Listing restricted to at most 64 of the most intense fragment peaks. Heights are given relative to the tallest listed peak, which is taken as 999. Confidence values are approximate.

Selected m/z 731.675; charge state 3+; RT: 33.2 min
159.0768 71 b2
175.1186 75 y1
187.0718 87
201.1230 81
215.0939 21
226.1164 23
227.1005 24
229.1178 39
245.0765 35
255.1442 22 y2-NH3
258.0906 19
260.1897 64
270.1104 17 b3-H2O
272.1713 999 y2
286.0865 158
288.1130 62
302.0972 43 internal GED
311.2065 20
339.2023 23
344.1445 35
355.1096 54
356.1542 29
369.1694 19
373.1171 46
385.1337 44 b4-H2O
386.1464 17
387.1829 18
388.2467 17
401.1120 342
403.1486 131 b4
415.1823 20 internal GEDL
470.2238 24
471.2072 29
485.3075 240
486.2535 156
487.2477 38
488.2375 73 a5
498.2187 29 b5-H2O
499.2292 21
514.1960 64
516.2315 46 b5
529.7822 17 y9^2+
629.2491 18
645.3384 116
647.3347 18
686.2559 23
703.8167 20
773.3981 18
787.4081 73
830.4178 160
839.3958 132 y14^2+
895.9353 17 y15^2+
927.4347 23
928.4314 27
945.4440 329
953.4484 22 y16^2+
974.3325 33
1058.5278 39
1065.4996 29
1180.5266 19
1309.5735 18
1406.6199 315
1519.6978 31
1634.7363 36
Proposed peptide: TGEDLPEDYDTRFPAVDPR (90%)
Modified residues: none
Calculated mass: 2192.0022 Da
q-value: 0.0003
Protein match: 4-alpha-glucanotransferase (GSMUA_78630.1, A0A804I688)
Protein positions: 68-86
Neutral mass: 2192.003 Da

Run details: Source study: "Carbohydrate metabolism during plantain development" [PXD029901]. The analysed material came from Musa AAB Group. Conditions of this sample: material: fruit pulp; extract: phenol extraction, ammonium acetate precipitation, tryptic digest. Protease: trypsin. Acquired on Q Exactive.